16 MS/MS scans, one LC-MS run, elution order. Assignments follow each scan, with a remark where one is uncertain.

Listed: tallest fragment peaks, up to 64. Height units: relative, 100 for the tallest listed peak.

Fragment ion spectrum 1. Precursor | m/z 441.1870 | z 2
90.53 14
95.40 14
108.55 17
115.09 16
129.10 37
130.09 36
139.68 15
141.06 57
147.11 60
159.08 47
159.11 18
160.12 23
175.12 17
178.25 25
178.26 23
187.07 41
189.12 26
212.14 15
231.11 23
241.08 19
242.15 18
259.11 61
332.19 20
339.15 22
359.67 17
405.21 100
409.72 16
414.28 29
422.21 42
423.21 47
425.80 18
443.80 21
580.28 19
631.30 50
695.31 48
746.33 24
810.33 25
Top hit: ADDTM[Oxidation]NAK, 99%
Stretches of unproven order: T4-M5, N6-A7
Marked peaks: 147.11: y1, 631.30: y6-CH4SO, 695.31: y6, 159.08: a2, 187.07: b2, 129.10: y1-H2O, 130.09: y1-NH3, 810.33: y7, 746.33: y7-CH4SO, 339.15: y6-H2O 2+, 332.19: y3, 580.28: y5

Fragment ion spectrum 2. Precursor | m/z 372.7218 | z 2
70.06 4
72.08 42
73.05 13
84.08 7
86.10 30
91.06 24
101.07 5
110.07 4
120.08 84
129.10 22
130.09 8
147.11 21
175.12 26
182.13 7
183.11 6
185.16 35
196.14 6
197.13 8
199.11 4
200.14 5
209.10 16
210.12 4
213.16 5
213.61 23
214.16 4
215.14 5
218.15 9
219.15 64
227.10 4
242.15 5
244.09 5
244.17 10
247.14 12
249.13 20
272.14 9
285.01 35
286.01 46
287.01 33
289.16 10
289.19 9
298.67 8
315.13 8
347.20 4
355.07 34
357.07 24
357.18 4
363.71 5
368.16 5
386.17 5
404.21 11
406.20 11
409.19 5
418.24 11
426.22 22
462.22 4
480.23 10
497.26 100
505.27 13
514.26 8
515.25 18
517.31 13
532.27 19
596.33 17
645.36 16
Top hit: QVVATAR, 90%
Stretches of unproven order: Q1-V2, T5-A6
Marked peaks: 72.08: immonium V, 175.12: y1, 517.31: y5, 418.24: y4, 200.14: a2, 101.07: a1, 363.71: precursor-H2O 2+, 347.20: y3, 210.12: b2-H2O

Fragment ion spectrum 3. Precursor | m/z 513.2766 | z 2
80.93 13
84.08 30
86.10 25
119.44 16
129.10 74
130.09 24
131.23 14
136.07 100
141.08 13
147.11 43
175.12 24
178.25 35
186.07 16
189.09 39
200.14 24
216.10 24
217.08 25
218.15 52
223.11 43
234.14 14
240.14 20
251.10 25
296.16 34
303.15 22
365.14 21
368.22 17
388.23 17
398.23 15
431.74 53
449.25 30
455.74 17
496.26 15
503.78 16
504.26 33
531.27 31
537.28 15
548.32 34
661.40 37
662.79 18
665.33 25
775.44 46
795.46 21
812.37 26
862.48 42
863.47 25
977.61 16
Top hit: YSNLVC[+71.0371]KK, 90%
Marked peaks: 136.07: immonium Y, 129.10: y1-H2O, 431.74: y7 2+, 775.44: y6, 223.11: a2, 147.11: y1, 862.48: y7, 661.40: y5, 548.32: y4, 504.26: precursor-H2O 2+, 449.25: y3, 84.08: immonium K-NH3, 251.10: b2, 86.10: immonium L/I, 130.09: y1-NH3, 303.15: internal-C[+71.0371]K, 365.14: b3, 388.23: y6 2+

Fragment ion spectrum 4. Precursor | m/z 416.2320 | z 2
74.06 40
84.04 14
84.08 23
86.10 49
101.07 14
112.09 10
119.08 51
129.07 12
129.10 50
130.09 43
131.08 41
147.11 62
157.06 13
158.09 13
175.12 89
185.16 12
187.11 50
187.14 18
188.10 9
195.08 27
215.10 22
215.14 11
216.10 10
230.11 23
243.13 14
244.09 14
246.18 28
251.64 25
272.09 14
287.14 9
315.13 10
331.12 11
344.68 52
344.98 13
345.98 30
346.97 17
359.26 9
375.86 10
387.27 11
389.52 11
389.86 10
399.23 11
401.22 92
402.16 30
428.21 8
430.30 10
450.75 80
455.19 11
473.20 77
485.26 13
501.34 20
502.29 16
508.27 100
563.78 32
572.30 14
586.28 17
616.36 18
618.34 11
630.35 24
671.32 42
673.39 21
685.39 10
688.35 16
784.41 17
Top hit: SGAEQVIK, 75% or something else, 25%
Marked peaks: 473.20: b5, 147.11: y1, 129.10: y1-H2O, 86.10: immonium L/I, 130.09: y1-NH3, 84.08: immonium K-NH3, 616.36: y5, 84.04: immonium E-H2O, 101.07: immonium Q, 455.19: b5-H2O, 216.10: b3, 359.26: y3, 188.10: a3

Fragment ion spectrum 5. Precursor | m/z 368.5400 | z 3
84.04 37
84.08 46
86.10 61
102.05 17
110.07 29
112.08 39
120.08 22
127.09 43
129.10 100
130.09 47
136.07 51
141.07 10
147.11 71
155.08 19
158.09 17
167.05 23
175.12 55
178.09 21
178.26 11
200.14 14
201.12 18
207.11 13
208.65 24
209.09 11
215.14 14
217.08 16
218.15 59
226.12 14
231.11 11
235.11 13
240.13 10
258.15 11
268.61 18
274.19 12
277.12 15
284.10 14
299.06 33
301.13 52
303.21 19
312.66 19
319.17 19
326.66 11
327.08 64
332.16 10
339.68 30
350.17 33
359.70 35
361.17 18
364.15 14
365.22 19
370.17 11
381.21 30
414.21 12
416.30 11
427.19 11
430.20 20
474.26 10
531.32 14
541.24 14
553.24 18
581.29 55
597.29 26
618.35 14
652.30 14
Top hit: DKLESDLKR, 90%
Stretches of unproven order: D1-E4
Marked peaks: 86.10: immonium L/I, 175.12: y1, 84.08: immonium K-NH3, 84.04: immonium E-H2O, 208.65: y3 2+, 303.21: y2, 158.09: y1-NH3, 102.05: immonium E, 226.12: b2-H2O, 531.32: y4, 618.35: y5, 200.14: y3-NH3 2+, 416.30: y3

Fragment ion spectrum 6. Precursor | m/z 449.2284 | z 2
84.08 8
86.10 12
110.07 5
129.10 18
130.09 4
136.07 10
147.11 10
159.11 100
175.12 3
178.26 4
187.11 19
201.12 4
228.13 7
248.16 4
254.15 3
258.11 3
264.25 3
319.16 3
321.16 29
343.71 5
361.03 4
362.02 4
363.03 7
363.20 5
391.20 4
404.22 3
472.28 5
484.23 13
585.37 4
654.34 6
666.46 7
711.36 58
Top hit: SVGGLYC[+71.0371]K, 90%
Marked peaks: 159.11: a2, 711.36: y6, 321.16: y2, 187.11: b2, 129.10: y1-H2O, 484.23: y3, 86.10: immonium L/I, 136.07: immonium Y, 147.11: y1, 84.08: immonium K-NH3, 654.34: y5, 391.20: internal-GGLY, 130.09: y1-NH3, 319.16: y5-NH3 2+

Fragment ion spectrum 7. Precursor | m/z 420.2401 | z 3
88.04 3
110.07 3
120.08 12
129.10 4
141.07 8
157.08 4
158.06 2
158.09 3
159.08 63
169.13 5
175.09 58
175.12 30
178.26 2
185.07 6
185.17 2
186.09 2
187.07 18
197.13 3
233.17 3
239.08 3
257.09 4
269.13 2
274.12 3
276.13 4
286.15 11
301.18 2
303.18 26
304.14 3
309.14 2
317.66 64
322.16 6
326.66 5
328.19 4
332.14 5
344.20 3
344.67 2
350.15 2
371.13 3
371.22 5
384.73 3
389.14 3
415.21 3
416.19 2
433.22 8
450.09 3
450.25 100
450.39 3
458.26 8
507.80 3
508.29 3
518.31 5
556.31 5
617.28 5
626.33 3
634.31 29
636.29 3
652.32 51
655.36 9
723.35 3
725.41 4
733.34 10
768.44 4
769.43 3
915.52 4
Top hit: FPVFIHSQKR, 90%
Stretches of unproven order: S7-K9
Marked peaks: 175.12: y1, 120.08: immonium F, 655.36: y5, 458.26: y7 2+, 556.31: y9 2+, 518.31: y4, 328.19: y5 2+, 768.44: y6, 915.52: y7, 508.29: y8 2+ isotope, 507.80: y8 2+, 384.73: y6 2+, 344.20: b3, 158.09: y1-NH3, 110.07: immonium H

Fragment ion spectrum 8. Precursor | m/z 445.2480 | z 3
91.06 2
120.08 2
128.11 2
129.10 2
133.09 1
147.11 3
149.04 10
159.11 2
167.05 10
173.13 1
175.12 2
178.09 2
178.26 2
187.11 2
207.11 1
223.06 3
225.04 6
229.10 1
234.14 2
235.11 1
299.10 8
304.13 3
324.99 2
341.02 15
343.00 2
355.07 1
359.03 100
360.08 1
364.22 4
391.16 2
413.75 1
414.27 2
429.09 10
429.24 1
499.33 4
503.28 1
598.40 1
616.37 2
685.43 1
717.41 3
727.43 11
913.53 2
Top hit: VSSFSVPMPVKR, 90%
Stretches of unproven order: V1-S2, S3-F4, P7-M8, P9-K11
Marked peaks: 727.43: y6, 499.33: y4, 364.22: y6 2+, 120.08: immonium F, 159.11: a2, 175.12: y1, 187.11: b2, 913.53: y8, 413.75: y7 2+

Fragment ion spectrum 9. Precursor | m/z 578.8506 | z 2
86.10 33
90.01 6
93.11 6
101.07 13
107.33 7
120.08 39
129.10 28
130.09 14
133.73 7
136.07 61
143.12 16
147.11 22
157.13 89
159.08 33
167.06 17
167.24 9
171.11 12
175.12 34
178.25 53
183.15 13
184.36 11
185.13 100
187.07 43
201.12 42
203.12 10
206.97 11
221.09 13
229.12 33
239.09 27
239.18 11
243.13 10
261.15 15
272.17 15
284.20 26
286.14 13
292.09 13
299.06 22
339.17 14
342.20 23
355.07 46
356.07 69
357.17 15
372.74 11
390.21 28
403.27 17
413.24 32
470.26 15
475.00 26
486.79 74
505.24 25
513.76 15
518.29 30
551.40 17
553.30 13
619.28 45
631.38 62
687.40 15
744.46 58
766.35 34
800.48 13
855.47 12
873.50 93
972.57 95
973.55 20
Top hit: LAIDLLKENK, 99%
Stretches of unproven order: L1-A2, I3-D4, K7-E8
Marked peaks: 185.13: b2, 972.57: y8, 157.13: a2, 486.79: y8 2+, 631.38: y5, 744.46: y6, 86.10: immonium L/I, 413.24: b4, 518.29: y4, 129.10: y1-H2O, 342.20: internal-IDL, 147.11: y1, 261.15: y2, 130.09: y1-NH3, 372.74: y6 2+

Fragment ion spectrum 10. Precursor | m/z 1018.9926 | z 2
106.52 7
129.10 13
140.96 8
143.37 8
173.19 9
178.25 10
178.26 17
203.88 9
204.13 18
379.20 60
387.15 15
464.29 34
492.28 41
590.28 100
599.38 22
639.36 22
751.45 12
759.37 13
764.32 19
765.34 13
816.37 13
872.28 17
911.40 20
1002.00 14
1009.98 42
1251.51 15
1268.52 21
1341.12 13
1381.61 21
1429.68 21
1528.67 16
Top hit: QPLGLFINNEFC[+71.0371]PSSDGK, 90%
Marked peaks: 590.28: y6, 379.20: b4-NH3, 1009.98: precursor-H2O 2+, 492.28: b5-NH3, 1268.52: y11, 1381.61: y12, 1429.68: b12-H2O, 911.40: y8, 764.32: y7, 204.13: y2, 1528.67: y13, 387.15: internal-PSSD, 129.10: y1-H2O, 751.45: b7-H2O

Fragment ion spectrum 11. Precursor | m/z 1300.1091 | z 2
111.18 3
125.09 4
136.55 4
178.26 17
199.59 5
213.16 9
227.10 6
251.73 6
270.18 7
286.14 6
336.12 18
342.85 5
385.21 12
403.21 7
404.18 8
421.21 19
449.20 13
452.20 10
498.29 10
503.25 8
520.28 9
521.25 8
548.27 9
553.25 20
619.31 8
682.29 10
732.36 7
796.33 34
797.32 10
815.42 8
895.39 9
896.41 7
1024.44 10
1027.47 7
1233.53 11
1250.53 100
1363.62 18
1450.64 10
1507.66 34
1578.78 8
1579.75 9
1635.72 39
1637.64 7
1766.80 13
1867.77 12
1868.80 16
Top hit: YDGIVLATMGAGSLPEEVNETC[+71.0371]MK, 90%
Marked peaks: 1250.53: y10, 1635.72: y15, 1507.66: y13, 796.33: y6, 553.25: y4, 421.21: a4, 336.12: b3, 1363.62: y11, 449.20: b4, 1766.80: y16, 385.21: internal-DGIV, 1233.53: y10-NH3, 682.29: y5, 452.20: y3, 1450.64: y12, 1024.44: y8, 548.27: b5, 213.16: internal-IV, 520.28: a5, 895.39: y7, 815.42: b8-H2O, 270.18: internal-GIV, 286.14: internal-DGI, 227.10: internal-PE

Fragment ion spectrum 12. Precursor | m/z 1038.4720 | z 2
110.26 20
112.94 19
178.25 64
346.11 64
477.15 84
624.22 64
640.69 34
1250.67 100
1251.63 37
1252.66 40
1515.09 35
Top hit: [Acetyl]-MDGMFAMPGAAAGAASPQQPK, 60% or something else, 40%
Marked peaks: 1250.67: y14, 477.15: b4, 346.11: b3, 624.22: b5

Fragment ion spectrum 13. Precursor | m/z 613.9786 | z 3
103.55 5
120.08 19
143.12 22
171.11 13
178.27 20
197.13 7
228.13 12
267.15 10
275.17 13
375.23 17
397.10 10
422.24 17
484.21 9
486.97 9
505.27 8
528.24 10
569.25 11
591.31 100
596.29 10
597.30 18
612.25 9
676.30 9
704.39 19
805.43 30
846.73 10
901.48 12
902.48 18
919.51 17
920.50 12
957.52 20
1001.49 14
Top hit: GLGANDFFVNTISELSR, 90%
Stretches of unproven order: G1-L2, A4-D6, F7-N10, S13-E14, L15-R17
Marked peaks: 591.31: y5, 805.43: y7, 143.12: a2, 120.08: immonium F, 704.39: y6, 902.48: y8-NH3, 375.23: y3, 171.11: b2, 901.48: y8-H2O, 228.13: b3, 528.24: b6

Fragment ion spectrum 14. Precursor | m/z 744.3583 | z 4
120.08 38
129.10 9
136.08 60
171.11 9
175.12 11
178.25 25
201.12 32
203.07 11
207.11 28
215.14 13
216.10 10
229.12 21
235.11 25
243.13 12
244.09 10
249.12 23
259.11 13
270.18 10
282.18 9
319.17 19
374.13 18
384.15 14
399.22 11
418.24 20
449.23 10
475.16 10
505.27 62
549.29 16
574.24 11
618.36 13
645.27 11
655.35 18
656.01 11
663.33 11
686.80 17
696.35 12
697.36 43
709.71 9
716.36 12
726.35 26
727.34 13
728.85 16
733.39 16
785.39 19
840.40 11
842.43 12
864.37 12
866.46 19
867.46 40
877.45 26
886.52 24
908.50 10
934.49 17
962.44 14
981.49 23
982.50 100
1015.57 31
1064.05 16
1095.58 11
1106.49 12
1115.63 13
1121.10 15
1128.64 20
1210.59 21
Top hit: DSDSNESLYPLALLMDELKHDDIANR, 90%
Stretches of unproven order: D1-S2, D3-L8, P10-L11, A12-L13, D16-K19, H20-N25
Marked peaks: 136.08: immonium Y, 877.45: y15 2+, 785.39: y13 2+, 655.35: y17 3+, 728.85: y12 2+, 1064.05: y18 2+, 175.12: y1, 203.07: b2, 663.33: y11 2+, 840.40: y7, 282.18: internal-PLA, 709.71: y18 3+

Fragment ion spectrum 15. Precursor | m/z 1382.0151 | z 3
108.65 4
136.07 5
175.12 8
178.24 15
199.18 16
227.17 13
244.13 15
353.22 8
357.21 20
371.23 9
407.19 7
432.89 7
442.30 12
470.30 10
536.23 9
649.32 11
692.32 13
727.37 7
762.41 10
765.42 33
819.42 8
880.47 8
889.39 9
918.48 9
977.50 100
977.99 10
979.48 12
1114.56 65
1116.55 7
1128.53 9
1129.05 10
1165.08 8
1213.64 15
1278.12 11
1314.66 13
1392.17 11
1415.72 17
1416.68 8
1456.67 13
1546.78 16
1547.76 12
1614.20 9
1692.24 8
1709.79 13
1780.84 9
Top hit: IISGVYEGVTTIELDNLAAETC[+71.0371]AYMTTVHPDYATLAAR, 90%
Marked peaks: 977.50: y9, 1114.56: y10, 765.42: y7, 357.21: internal-ISGV, 1415.72: y13, 1546.78: y14, 199.18: a2, 244.13: internal-SGV, 1213.64: y11, 227.17: b2, 1314.66: y12, 442.30: a5, 649.32: y12-NH3 2+, 762.41: b7, 470.30: b5, 1780.84: y16, 1128.53: y20 2+, 371.23: b4, 918.48: b9, 353.22: b4-H2O, 819.42: b8, 175.12: y1, 407.19: internal-SGVY

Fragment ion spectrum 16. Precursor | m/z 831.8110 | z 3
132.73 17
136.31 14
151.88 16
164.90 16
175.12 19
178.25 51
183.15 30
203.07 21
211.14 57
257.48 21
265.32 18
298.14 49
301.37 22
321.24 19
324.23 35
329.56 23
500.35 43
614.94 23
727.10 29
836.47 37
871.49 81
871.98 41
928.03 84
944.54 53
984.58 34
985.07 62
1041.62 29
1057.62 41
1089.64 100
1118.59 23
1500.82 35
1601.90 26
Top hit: DSLPLLLAAVEEGKLTIDDIVLR, 90%
Stretches of unproven order: D1-S2, P4-L5, A8-V10, E11-K14, T16-D19, I20-L22
Marked peaks: 1089.64: y20 2+, 928.03: y17 2+, 871.49: y16 2+, 985.07: y18 2+ isotope, 211.14: internal-LP, 944.54: y8, 298.14: b3-H2O, 500.35: y4, 1057.62: y9, 324.23: internal-LPL, 1500.82: y13, 984.58: y18 2+, 183.15: internal-LP-CO, 203.07: b2, 175.12: y1

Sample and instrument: The sample: organism: Saccharomyces cerevisiae. Enzymatic digestion was performed using trypsin. Peptide fragmentation: HCD.